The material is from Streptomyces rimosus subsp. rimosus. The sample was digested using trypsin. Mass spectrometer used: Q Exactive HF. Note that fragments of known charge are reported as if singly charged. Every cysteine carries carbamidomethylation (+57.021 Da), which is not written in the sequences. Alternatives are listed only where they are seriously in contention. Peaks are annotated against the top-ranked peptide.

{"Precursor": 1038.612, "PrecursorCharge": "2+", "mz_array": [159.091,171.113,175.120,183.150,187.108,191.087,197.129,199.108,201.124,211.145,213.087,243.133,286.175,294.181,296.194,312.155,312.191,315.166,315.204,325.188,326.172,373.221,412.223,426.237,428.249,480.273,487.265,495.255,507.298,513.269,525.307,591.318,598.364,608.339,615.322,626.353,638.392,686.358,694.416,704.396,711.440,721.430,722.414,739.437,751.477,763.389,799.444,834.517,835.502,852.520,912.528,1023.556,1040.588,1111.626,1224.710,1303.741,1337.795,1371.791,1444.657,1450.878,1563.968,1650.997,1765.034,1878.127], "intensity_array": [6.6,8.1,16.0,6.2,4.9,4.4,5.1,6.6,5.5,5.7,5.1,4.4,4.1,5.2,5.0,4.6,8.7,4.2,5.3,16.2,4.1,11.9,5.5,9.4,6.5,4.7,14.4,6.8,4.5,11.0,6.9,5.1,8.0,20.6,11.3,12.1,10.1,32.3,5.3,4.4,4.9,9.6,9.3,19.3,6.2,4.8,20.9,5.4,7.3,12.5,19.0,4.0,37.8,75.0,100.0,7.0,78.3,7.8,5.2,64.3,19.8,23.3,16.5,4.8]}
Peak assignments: 175.120 = y1, 373.221 = y3, 487.265 = y4, 615.322 = y5, 686.358 = y6, 799.444 = y7, 912.528 = y8, 1040.588 = y9, 1111.626 = y10, 1224.710 = y11, 1337.795 = y12, 1450.878 = y13, 1563.968 = y14, 1650.997 = y15, 1765.034 = y16, 1878.127 = y17, 199.108 = b2, 312.191 = b3, 426.237 = b4, 513.269 = b5, 626.353 = b6, 739.437 = b7, 852.520 = b8, 1023.556 = y9-NH3, 294.181 = b3-H2O, 495.255 = b5-H2O, 608.339 = b6-H2O, 721.430 = b7-H2O, 722.414 = b7-NH3, 834.517 = b8-H2O, 835.502 = b8-NH3, 171.113 = a2, 711.440 = a7, 183.150 = int PL-CO, 201.124 = int SL, 211.145 = int PL, 315.166 = int LNS, 325.188 = int PLN, 412.223 = int PLNS, 428.249 = int LNSL, 525.307 = int PLNSL, 638.392 = int PLNSLL
Interpretation: TPLNSLLILAQLLAQNPTR - 0.99
Modified residues: none
Theoretical neutral mass: 2075.2103 Da
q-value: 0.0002
From protein: histidine kinase (barA1, A0ABY3YRU7)
Taxon: Streptomyces rimosus
Order not fixed by the main ion series: T1-P2, P17-T18